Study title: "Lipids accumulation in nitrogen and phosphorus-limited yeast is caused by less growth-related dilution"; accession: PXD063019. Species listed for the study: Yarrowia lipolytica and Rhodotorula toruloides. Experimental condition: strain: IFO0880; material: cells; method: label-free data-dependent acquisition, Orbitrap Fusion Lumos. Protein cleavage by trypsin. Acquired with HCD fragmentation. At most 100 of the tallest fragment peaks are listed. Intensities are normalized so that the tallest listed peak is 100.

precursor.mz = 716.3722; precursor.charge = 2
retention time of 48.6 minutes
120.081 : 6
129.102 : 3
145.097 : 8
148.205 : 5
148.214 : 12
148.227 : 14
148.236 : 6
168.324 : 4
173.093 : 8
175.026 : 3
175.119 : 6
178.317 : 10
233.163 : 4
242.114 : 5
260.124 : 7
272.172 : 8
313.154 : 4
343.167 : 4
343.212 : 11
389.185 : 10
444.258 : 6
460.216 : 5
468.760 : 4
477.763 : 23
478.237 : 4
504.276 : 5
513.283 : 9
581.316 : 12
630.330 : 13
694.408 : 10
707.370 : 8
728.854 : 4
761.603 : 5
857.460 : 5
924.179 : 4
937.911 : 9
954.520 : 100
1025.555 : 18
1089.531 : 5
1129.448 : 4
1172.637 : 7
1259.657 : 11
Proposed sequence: TASFAPYLHTPAR
How sure: 99%
Modified residues: none | Chemical formula: C66H98N18O18 | Mass error: -0.6 ppm | Matched intensity: 75% | Bond coverage: 10 of 12 | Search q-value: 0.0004 | From protein: HECT-type E3 ubiquitin transferase (FGENESH: predicted gene_6.181, A0A0K3CEP6) | Location: 248-260 | Order not fixed by the main ion series: T1-A2, P11-A12
Peak annotations: F immonium 120.081, a2 145.097, b2 173.093, y1 175.119, b3-H2O 242.114, b3 260.124, y3 343.212, b4-H2O 389.185, y4 444.258, b5-H2O 460.216, y8-H2O 2+ 468.760, y8 2+ 477.763, b5 478.237, y9-H2O 2+ 504.276, y9 2+ 513.283, y5 581.316, y11 2+ 630.330, y6 694.408, prec-H2O 2+ 707.370, y7 857.460, y8 954.520, y9 1025.555, b10 1089.531, y10 1172.637, y11 1259.657